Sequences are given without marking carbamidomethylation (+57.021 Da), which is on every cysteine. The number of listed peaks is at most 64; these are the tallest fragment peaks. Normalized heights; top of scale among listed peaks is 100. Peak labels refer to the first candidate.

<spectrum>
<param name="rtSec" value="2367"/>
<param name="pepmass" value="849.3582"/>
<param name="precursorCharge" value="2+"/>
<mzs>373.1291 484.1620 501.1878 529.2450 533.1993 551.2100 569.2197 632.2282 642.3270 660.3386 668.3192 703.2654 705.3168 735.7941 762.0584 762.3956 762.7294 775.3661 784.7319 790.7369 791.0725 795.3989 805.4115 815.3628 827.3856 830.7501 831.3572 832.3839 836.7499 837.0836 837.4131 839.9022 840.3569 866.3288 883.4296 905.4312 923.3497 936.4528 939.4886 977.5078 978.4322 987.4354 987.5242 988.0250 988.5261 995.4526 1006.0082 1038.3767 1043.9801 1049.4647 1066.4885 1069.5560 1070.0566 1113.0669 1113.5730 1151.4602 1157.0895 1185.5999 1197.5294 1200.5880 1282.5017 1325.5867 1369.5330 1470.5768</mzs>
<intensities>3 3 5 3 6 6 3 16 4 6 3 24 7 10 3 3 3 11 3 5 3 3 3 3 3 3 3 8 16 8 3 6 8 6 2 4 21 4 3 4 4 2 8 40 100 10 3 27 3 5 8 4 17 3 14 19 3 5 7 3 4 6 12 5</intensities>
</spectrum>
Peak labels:
y9	1038.3767
y6	703.2654
y8	923.3497
y10	1151.4602
y5	632.2282
y12	1369.5330
b7	775.3661
y13++	735.7941
b9	995.4526
b10	1066.4885
b8	832.3839
prec-H2O++	840.3569
b11	1197.5294
b6	660.3386
b12	1325.5867
y7	866.3288
b10-NH3	1049.4647
y4	501.1878
y13	1470.5768
b9-NH3	978.4322
y11	1282.5017
b6-H2O	642.3270
y3	373.1291
b5-H2O	529.2450
y4-NH3	484.1620
b8-NH3	815.3628
Interpretation: NLTSMLDGYAMQCGH
Estimated confidence: high
Modified residues: only the fixed ones | Formula: C69H108N20O24S3 | Theoretical neutral mass: 1696.7007 Da | Mass error: +0.6 ppm | Bonds covered: 11 of 14 | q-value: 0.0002 | From protein: Formate acetyltransferase (pflB, Q99WZ7) | Residues: 679-693 | Taxon: Staphylococcus aureus | Precursor neutral mass: 1696.702 Da | Peptide ends: one end was not made by the enzyme | Order taken from the database: N1-L2, C13-H15

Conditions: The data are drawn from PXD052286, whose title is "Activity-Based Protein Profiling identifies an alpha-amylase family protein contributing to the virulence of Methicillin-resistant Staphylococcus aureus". Taxon: Staphylococcus aureus. Sample details: strain: USA300 JE2; material: cells; medium: tryptic soy agar with 100 mM MgCl2; time: 24 h growth; extract: streptavidin enrichment of probe-labelled proteins. Digestion protease: trypsin. Peptides were fragmented with CID and the spectra were recorded on LTQ Orbitrap.